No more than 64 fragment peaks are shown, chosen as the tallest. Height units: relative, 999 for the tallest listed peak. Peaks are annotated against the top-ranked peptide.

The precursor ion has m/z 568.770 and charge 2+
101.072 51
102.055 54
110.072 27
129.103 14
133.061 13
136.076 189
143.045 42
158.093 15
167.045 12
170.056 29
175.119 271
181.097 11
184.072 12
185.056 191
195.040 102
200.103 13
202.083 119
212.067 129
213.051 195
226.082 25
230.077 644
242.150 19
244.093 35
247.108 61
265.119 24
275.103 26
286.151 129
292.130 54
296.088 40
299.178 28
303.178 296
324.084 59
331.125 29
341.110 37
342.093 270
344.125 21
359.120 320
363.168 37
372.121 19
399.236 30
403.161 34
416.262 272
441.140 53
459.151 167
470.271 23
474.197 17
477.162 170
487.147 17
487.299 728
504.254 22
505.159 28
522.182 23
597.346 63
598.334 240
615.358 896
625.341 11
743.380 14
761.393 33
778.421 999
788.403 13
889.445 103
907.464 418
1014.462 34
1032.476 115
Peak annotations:
175.12 y1
303.18 y2
416.26 y3
487.30 y4
615.36 y5
778.42 y6
907.46 y7
230.08 b2
359.12 b3
522.18 b4
158.09 y1-NH3
286.15 y2-NH3
399.24 y3-NH3
470.27 y4-NH3
598.33 y5-NH3
761.39 y6-NH3
889.45 y7-H2O
212.07 b2-H2O
213.05 b2-NH3
341.11 b3-H2O
342.09 b3-NH3
505.16 b4-NH3
202.08 a2
331.13 a3
200.10 internal QA
226.08 internal NE-H2O
242.15 internal IQ
244.09 internal NE
292.13 internal YQ
363.17 internal YQA
101.07 Imm-Q
102.06 Imm-E
136.08 Imm-Y
Best hit: DNEYQAIQR
Confidence: very strong
Monoisotopic mass: 1135.5258 Da; Share of listed intensity explained: 82%

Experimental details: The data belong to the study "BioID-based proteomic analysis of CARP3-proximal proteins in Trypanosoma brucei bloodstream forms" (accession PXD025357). Source organism: Trypanosoma brucei. Proteins were digested with trypsin. These spectra were measured on Q Exactive. Fragment peaks have been charge-reduced to 1+ wherever their charge could be determined.